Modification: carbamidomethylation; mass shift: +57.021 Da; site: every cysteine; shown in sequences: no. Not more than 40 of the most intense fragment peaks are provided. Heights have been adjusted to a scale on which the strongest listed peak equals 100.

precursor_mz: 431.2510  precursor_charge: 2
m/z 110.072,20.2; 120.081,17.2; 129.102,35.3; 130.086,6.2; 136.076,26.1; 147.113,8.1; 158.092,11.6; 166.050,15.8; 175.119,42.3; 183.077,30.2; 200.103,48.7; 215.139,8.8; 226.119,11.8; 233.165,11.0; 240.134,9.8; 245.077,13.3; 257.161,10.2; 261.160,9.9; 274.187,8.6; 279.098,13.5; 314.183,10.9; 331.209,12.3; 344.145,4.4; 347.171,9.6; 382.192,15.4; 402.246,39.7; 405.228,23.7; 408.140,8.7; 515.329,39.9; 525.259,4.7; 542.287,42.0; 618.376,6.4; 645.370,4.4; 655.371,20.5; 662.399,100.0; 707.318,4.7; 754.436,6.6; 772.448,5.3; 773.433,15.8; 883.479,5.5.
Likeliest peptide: AQFLAGVR, probability 99%
Elemental formula: C39H64N12O10; Share of listed intensity explained: 57%; Cleavages seen: 6 of 7; Protein: Acetylcholinesterase (Ache, P21836); Position in protein: 388-395; Observed mass: 860.487 Da
Assigned peaks:
m/z 110.072,20.2 (none); 120.081,17.2 (imm. F); 129.102,35.3 (none); 130.086,6.2 (none); 136.076,26.1 (none); 147.113,8.1 (none); 158.092,11.6 (y1-17); 166.050,15.8 (none); 175.119,42.3 (y1); 183.077,30.2 (b2-17); 200.103,48.7 (b2); 215.139,8.8 (none); 226.119,11.8 (none); 233.165,11.0 (FL-28 internal); 240.134,9.8 (none); 245.077,13.3 (none); 257.161,10.2 (y2-17); 261.160,9.9 (FL internal); 274.187,8.6 (y2); 279.098,13.5 (none); 314.183,10.9 (y3-17); 331.209,12.3 (y3); 344.145,4.4 (none); 347.171,9.6 (b3); 382.192,15.4 (none); 402.246,39.7 (y4); 405.228,23.7 (none); 408.140,8.7 (none); 515.329,39.9 (y5); 525.259,4.7 (none); 542.287,42.0 (none); 618.376,6.4 (none); 645.370,4.4 (y6-17); 655.371,20.5 (none); 662.399,100.0 (y6); 707.318,4.7 (none); 754.436,6.6 (none); 772.448,5.3 (none); 773.433,15.8 (y7-17); 883.479,5.5 (none).

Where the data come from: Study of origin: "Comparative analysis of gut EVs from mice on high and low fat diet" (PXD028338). Sample: Mus musculus. Experimental condition: material: small intestine-derived extracellular vesicles; treatment: high-fat diet; extract: ultracentrifugation and sucrose cushion EV pellet. Digest: trypsin. Analysis was carried out on Q Exactive HF.